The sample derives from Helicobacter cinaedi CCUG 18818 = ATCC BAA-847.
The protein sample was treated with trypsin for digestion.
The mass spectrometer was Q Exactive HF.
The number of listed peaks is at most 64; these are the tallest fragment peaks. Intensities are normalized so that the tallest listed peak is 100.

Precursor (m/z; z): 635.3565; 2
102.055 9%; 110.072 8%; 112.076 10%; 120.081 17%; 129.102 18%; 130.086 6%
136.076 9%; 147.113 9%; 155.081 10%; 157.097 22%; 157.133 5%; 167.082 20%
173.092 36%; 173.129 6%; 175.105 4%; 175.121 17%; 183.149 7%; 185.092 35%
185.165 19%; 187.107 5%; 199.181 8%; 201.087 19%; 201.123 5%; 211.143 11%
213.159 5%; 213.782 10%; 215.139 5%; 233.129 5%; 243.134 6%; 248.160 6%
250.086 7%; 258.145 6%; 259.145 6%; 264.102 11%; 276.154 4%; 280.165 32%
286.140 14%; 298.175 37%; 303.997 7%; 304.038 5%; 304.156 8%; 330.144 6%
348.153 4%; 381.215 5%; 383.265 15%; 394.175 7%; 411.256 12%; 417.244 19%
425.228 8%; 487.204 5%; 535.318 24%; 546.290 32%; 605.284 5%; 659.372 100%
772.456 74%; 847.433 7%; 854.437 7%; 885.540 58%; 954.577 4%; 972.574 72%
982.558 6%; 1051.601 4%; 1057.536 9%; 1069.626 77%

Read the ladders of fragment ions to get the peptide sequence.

In neutral form, the 2+ precursor at m/z 635.3565 has a mass of 1268.698 Da.

Reading the y ions from the C-terminus, with water plus a proton (19.018) as the start:
y1 175.121: +156.103 = R
y3 417.244: +242.123 = tentatively E + L/I, or K + N, order unknown
y4 546.290: +129.046 = E
y5 659.372: +113.082 = L/I
y6 772.456: +113.084 = L/I
y7 885.540: +113.084 = L/I
y8 972.574: +87.034 = S
y9 1069.626: +97.052 = P
MH+ minus the last y ion: 200.08 = tentatively A + E, order unknown

Partial sequence: (200.08 Da)PSLLLE(242.123 Da)R. L is written for L/I.

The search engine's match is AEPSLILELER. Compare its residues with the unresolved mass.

The gap of 200.08 is AE, calculated 200.080.
The gap of 242.123 is LE, calculated 242.127.
Whole peptide: calculated 1268.698 Da, measured 1268.698.

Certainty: 99%
Ions assigned:
102.055 immonium E
157.097 int. PS-CO
167.082 int. PS-H2O
173.092 a2
173.129 int. SL-CO
175.121 y1
185.092 int. PS
201.087 b2
201.123 int. SL
215.139 int. LE-CO
243.134 int. LE
280.165 int. PSL-H2O
298.175 int. PSL
417.244 y3
535.318 y9²⁺
546.290 y4
659.372 y5
772.456 y6
885.540 y7
972.574 y8
1069.626 y9